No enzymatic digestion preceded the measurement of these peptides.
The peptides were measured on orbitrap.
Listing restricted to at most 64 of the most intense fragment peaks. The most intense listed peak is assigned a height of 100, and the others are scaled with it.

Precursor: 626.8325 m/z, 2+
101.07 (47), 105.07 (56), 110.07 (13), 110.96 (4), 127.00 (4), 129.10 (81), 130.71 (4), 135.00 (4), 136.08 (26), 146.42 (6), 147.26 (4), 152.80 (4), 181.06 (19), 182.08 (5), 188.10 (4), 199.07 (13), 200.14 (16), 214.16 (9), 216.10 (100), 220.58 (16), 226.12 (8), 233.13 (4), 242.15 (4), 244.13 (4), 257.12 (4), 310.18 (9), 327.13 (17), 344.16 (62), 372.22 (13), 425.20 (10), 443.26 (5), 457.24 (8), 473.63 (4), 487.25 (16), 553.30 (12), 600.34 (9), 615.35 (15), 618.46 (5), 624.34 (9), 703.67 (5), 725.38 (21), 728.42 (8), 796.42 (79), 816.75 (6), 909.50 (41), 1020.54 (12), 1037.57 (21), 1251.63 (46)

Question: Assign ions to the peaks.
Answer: 182.08 is y1 +Y; 310.18 is y2 +K; 425.20 is y3 +D; 553.30 is y4 +K; 725.38 is y6 +TA; 796.42 is y7 +A; 909.50 is y8 +I; 1037.57 is y9 +Q; 216.10 is b2 +SQ; 344.16 is b3 +Q; 457.24 is b4 +I; 1020.54 is y9-NH3; 199.07 is b2-NH3; 327.13 is b3-NH3; 188.10 is a2; 200.14 is int(AK); 214.16 is int(QI-CO); 242.15 is int(QI); 244.13 is int(KD); 257.12 is int(QQ); 372.22 is int(KDK); 443.26 is int(AKDK); 101.07 is Q immonium; 136.08 is Y immonium

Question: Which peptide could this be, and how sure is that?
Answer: SQQIATAKDKY (confident)

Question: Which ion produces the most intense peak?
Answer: The peak at m/z 216.10 is assigned to b2, which represents the first 2 residues (SQ), charge 1+.

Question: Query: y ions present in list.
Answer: y1, y2, y3, y4, y6, y7, y8 and y9.